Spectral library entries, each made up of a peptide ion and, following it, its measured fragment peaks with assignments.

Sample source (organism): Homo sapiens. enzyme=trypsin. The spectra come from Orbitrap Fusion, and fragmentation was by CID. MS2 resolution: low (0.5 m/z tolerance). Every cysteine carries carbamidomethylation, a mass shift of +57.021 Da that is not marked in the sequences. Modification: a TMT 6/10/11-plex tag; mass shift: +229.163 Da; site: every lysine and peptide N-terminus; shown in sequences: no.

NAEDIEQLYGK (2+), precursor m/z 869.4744
344.3 | 0.123 (b1)
376.4 | 0.114 (y1)
433.3 | 0.300 (y2)
544.3 | 0.177 (b3)
596.3 | 0.344 (y3)
659.4 | 1.000 (b4)
709.4 | 0.235 (y4)
770.4 | 0.095
772.3 | 0.200 (b5)
816.2 | 0.143
820.7 | 0.285
825.0 | 0.110
833.9 | 0.167
837.5 | 0.571 (y5)
839.4 | 0.668
843.0 | 0.097
846.2 | 0.081
847.3 | 0.124
848.2 | 0.118
849.1 | 0.082
851.0 | 0.091
852.0 | 0.149
854.3 | 0.116
860.6 | 0.627 (precursor-H2O++)
901.4 | 0.277 (b6)
966.4 | 0.294 (y6)
1029.2 | 0.312 (b7)
1030.4 | 0.092
1079.5 | 0.885 (y7)
1142.3 | 0.268 (b8)
1194.3 | 0.198 (y8)
1305.4 | 0.225 (b9)
1323.5 | 0.122 (y9)
1394.6 | 0.116 (y10)
1508.8 | 0.093
1579.9 | 0.106
1580.9 | 0.204
1581.8 | 0.126
1582.9 | 0.195
1583.8 | 0.166
Confidence in the match: very strong, 99%

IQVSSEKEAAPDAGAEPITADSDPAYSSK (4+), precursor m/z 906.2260
376.3 | 0.051 (y1)
441.5 | 0.122 (y6++)
463.4 | 0.082 (y2)
550.4 | 0.162 (y3)
551.4 | 0.039 (y3 13C)
686.2 | 0.041
700.3 | 0.061
713.5 | 0.091 (y4)
716.1 | 0.130 (b9++)
751.8 | 0.698 (b10++)
782.2 | 0.041
785.3 | 0.062
791.1 | 0.118 (y13++ or b11-H2O++)
803.0 | 0.189
857.6 | 0.040 (b12++)
870.7 | 0.196
876.4 | 0.155
881.3 | 0.258 (y6)
882.6 | 0.102
893.4 | 0.043
947.3 | 0.062
957.2 | 0.183 (b15++)
970.6 | 0.058
996.3 | 0.083 (y7)
997.5 | 0.049
1021.8 | 1.000 (b16++)
1025.0 | 0.191
1054.0 | 0.111
1076.9 | 0.047
1083.1 | 0.073
1126.3 | 0.139
1127.2 | 0.177
1177.3 | 0.087 (b19++)
1198.3 | 0.059
1212.8 | 0.090 (b20++)
1240.3 | 0.055
1270.3 | 0.046 (b21++)
1314.0 | 0.045 (b22++)
1362.5 | 0.038
1371.7 | 0.604
Confidence in the match: very strong, 99%